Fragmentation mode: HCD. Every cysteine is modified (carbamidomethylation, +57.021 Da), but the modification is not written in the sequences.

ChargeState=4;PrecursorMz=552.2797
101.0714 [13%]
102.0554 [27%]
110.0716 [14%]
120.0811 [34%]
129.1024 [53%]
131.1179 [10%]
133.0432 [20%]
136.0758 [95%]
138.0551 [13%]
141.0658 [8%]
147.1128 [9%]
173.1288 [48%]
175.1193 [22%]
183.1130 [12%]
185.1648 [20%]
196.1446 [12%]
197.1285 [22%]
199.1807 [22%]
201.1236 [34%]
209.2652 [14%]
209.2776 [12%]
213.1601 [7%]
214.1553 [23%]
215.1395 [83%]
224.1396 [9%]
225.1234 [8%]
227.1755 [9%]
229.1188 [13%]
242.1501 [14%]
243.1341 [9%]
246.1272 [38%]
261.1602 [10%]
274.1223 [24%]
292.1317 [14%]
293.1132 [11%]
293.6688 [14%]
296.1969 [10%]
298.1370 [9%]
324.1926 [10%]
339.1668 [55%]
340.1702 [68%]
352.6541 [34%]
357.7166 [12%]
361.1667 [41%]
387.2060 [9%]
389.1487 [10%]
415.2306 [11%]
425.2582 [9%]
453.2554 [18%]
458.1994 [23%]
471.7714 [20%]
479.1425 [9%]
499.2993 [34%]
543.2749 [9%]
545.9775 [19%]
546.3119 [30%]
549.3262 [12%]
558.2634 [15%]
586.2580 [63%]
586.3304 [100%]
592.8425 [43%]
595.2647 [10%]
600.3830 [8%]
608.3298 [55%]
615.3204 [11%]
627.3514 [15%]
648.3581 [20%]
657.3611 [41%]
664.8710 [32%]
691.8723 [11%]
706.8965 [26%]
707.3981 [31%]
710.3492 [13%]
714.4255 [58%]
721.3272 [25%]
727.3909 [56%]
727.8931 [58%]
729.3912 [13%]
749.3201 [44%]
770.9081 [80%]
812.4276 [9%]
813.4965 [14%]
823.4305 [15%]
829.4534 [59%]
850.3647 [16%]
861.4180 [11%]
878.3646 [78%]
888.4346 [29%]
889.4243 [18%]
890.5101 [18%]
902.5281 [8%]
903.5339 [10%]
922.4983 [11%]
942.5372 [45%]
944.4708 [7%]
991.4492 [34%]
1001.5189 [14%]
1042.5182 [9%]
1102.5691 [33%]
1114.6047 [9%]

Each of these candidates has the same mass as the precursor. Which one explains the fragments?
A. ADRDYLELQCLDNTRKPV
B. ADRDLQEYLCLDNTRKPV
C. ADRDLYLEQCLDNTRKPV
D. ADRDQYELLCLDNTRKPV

D
In terms of matched b and y ions, the counts are 10 for A, 12 for B, 10 for C and 17 for D.

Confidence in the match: secure, 99%
Annotation:
| m/z | ion |
|---|---|
| 101.0714 | immonium Q |
| 102.0554 | immonium E |
| 133.0432 | immonium C(cam) |
| 136.0758 | immonium Y |
| 197.1285 | y2-H2O |
| 215.1395 | y2 |
| 357.7166 | y6++ |
| 387.2060 | internal LLC |
| 389.1487 | internal CLD |
| 415.2306 | y7++ |
| 458.1994 | b4 |
| 471.7714 | y8++ |
| 543.2749 | y9-NH3++ |
| 558.2634 | a5 |
| 586.2580 | b5 |
| 600.3830 | y5 |
| 608.3298 | y10++ |
| 664.8710 | y11++ |
| 714.4255 | y6 |
| 721.3272 | a6 |
| 729.3912 | y12++ |
| 749.3201 | b6 |
| 812.4276 | y7-NH3 |
| 829.4534 | y7 |
| 850.3647 | a7 |
| 878.3646 | b7 |
| 942.5372 | y8 |
| 991.4492 | b8 |
| 1001.5189 | y16-H2O++ |
| 1102.5691 | y9 |